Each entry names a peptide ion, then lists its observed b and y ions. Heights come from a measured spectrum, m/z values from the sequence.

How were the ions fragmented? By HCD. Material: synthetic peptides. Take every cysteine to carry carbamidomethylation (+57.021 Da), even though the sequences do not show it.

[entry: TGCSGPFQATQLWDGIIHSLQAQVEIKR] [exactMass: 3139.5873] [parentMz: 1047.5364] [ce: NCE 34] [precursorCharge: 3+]
# mass/charge,int,ion
159.076,14,b(2)
175.119,100,y(1)
303.214,11,y(2)
319.107,23,b(3)
416.298,14,y(3)
545.341,25,y(4)
654.873,32,y(11)²⁺
772.468,27,y(6)
796.468,37,y(14)²⁺
843.505,42,y(7)
906.377,15,b(9)
947.021,24,y(16)²⁺
971.563,28,y(8)
1003.563,30,y(17)²⁺
1084.647,30,y(9)
1118.116,27,y(19)²⁺
1153.634,54,y(20)²⁺
1171.679,53,y(10)
1291.198,21,y(22)²⁺
1308.738,61,y(11)
1339.724,22,y(23)²⁺
1421.822,27,y(12)
1591.928,30,y(14)

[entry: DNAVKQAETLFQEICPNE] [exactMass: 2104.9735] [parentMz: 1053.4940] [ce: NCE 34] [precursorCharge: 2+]
# mass/charge,int,ion
148.060,3,y(1)
230.077,10,b(2)
262.103,25,y(2)
301.114,27,b(3)
359.156,100,y(3)
400.183,9,b(4)
479.235,2,b(9)²⁺
519.187,44,y(4)
528.278,1,b(5)
535.777,1,b(10)²⁺
609.312,1,b(11)²⁺
656.336,8,b(6)
673.341,1,b(12)²⁺
727.373,7,b(7)
737.862,4,b(13)²⁺
856.416,6,b(8)
889.372,1,y(7)
957.464,5,b(9)
1070.548,7,b(10)
1217.616,4,b(11)
1474.717,2,b(13)

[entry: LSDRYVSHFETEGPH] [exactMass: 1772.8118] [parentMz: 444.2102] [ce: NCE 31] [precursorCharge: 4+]
# mass/charge,int,ion
156.077,27,y(1)
201.123,2,b(2)
253.130,10,y(2)
310.151,15,y(3)
408.680,2,y(7)²⁺
412.200,1,b(10)³⁺
439.194,4,y(4)
477.209,7,y(8)²⁺
479.741,1,b(8)²⁺
486.897,5,y(12)³⁺
520.725,2,y(9)²⁺
525.239,8,y(13)³⁺
540.241,18,y(5)
553.275,1,b(9)²⁺
554.250,100,y(14)³⁺
570.259,2,y(10)²⁺
617.796,2,b(10)²⁺
635.315,1,b(5)
651.791,1,y(11)²⁺
669.284,18,y(6)
734.383,1,b(6)
816.352,18,y(7)
821.415,1,b(7)
958.474,1,b(8)